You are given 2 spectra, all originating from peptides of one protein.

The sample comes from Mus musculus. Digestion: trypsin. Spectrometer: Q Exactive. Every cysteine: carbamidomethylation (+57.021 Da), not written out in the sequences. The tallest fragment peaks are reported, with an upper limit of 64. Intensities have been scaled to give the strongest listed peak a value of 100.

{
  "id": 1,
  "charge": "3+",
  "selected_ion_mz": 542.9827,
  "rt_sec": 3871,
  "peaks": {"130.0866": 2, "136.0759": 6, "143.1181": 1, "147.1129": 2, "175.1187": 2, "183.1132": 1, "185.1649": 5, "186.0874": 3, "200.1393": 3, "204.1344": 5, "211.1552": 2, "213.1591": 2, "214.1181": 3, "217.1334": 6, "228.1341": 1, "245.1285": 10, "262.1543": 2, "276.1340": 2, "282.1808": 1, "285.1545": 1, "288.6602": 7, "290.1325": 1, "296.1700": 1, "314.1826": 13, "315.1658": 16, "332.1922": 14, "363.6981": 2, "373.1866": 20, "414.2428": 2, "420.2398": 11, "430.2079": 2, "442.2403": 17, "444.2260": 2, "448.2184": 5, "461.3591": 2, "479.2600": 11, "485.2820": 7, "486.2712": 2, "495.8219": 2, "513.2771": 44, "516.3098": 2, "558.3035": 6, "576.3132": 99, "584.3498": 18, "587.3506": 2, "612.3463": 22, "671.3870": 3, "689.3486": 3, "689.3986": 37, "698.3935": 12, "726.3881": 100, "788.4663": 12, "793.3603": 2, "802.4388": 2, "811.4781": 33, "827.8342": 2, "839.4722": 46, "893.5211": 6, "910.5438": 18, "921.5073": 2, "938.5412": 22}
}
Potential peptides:
1) RVGEAVNLVIPFQGK (firm, 99%)
Fragment assignments: 726.3881 b7 | 576.3132 y5 | 839.4722 b8 | 513.2771 b5 | 689.3986 y6 | 811.4781 a8 | 612.3463 b6 | 938.5412 b9 | 373.1866 PFQ internal | 910.5438 a9 | 584.3498 a6 | 442.2403 b4 | 315.1658 y3-NH3 | 332.1922 y3 | 314.1826 y3-H2O | 788.4663 y7 | 698.3935 a7 | 479.2600 y4 | 420.2398 b8++ | 245.1285 PF internal | 288.6602 y5++ | 485.2820 a5 | 217.1334 PF-CO internal | 204.1344 y2 | 185.1649 LV-CO internal | 200.1393 NL-CO internal | 186.0874 QG internal | 214.1181 VN internal | 276.1340 FQ internal | 363.6981 b7++ | 430.2079 PFQG internal | 921.5073 b9-NH3 | 414.2428 a4 | 130.0866 y1-NH3 | 486.2712 IPFQ internal | 213.1591 LV internal | 147.1129 y1 | 296.1700 b3-NH3 | 285.1545 AVN internal | 228.1341 NL internal

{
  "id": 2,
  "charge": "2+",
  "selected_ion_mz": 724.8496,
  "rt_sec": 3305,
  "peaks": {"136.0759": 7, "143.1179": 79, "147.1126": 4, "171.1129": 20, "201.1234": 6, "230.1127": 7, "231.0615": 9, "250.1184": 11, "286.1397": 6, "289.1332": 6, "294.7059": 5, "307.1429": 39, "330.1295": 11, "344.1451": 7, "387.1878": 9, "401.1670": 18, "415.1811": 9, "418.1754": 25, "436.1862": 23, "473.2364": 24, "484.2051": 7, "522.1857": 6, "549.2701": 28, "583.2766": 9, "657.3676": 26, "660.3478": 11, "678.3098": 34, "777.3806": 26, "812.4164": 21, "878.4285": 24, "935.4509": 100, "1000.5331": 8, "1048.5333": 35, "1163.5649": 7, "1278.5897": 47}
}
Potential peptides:
1) AVN(deam)DLGTVEIECK (firm, 99%)
Fragment assignments: 935.4509 y8 | 143.1179 a2 | 1278.5897 y11 | 307.1429 y2 | 1048.5333 y9 | 678.3098 y5 | 549.2701 y4 | 777.3806 y6 | 418.1754 y3-H2O | 878.4285 y7 | 436.1862 y3 | 171.1129 b2 | 401.1670 b4 | 330.1295 VN(deam)D internal | 387.1878 DLGT internal | 231.0615 N(deam)D internal | 1163.5649 y10 | 344.1451 N(deam)DL internal | 201.1234 TV internal | 289.1332 y2-H2O | 286.1397 b3 | 147.1126 y1

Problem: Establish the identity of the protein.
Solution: Myosin-binding protein C, slow-type (Mybpc1, A0A571BEN1).

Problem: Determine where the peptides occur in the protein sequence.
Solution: RVGEAVNLVIPFQGK (821-835), AVNDLGTVEIECK (1090-1102).

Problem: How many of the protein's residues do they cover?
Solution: Residue count: 28 covered of 1139 total (2%).